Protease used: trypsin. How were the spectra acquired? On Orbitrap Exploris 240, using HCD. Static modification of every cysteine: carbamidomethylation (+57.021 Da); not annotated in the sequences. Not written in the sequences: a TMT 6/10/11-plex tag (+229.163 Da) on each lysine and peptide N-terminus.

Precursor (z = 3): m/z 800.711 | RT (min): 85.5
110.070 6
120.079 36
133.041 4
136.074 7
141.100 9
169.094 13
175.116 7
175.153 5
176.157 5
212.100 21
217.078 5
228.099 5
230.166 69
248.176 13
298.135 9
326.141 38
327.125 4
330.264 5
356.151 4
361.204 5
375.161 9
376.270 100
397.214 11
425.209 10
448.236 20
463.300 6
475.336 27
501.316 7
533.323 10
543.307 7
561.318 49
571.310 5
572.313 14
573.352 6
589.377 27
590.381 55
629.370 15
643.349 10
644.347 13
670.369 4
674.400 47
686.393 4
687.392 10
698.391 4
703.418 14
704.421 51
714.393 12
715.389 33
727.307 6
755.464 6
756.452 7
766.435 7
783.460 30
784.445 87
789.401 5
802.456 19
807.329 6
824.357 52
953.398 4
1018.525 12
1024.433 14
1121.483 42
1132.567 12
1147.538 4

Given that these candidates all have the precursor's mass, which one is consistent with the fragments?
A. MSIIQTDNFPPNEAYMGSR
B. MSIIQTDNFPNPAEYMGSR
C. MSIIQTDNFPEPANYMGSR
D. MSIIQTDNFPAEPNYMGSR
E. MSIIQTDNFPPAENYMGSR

D.

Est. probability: 0.99
Explained peaks: 120.08 is Imm-F, 136.07 is Imm-Y, 175.12 is y1, 230.17 is tag ion, 298.14 is y5-H2O++, 361.20 is b1, 375.16 is internal-PNY, 448.24 is b2, 533.32 is a3, 543.31 is b3-H2O, 561.32 is b3, 674.40 is b4, 727.31 is y6, 784.45 is b5-H2O, 802.46 is b5, 807.33 is y7-NH3, 824.36 is y7, 953.40 is y8, 1018.53 is b7, 1024.43 is y9, 1121.48 is y10, 1132.57 is b8